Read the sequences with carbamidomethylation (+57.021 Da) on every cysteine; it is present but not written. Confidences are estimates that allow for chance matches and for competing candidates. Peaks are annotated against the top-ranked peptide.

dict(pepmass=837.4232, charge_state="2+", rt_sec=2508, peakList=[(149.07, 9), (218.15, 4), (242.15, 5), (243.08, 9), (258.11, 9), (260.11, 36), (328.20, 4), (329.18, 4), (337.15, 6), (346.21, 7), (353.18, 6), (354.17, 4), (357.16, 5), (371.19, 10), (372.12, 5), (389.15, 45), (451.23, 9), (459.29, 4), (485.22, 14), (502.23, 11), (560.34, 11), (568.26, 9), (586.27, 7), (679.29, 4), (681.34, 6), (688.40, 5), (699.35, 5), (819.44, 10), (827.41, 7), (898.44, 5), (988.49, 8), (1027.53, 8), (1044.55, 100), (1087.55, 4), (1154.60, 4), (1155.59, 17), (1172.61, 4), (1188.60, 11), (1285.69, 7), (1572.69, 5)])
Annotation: 218.15 = y2 +AK; 346.21 = y3 +Q; 459.29 = y4 +I; 560.34 = y5 +T; 688.40 = y6 +Q; 819.44 = y7 +M; 1044.55 = y9 +PQ; 1172.61 = y10 +Q; 1285.69 = y11 +L; 260.11 = b2 +MQ; 389.15 = b3 +E; 502.23 = b4 +L; 328.20 = y3-H2O; 329.18 = y3-NH3; 1027.53 = y9-NH3; 1154.60 = y10-H2O; 1155.59 = y10-NH3; 699.35 = y12-NH3²⁺; 243.08 = b2-NH3; 372.12 = b3-NH3; 242.15 = internal LQ; 258.11 = internal QE; 353.18 = internal QEL-H2O; 357.16 = internal PQM; 371.19 = internal QEL; 485.22 = internal QPQM; 586.27 = internal PQMQT
Assignment: MQELQPQMQTIQAK
Estimated confidence: 99%
Modified residues: none
Formula: C70H120N20O23S2
Monoisotopic mass: 1672.8277 Da
Precursor mass error: +2.5 ppm
Matched intensity: 80%
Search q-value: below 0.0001
Source protein: Membrane protein insertase YidC (yidC, A0A0B7GU02)
Protein positions: 418-431
Observed mass: 1672.832 Da

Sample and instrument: Recorded for this sample: organism: Treponema phagedenis; material: cell pellet. Digestion: trypsin. Acquisition was done on Q Exactive.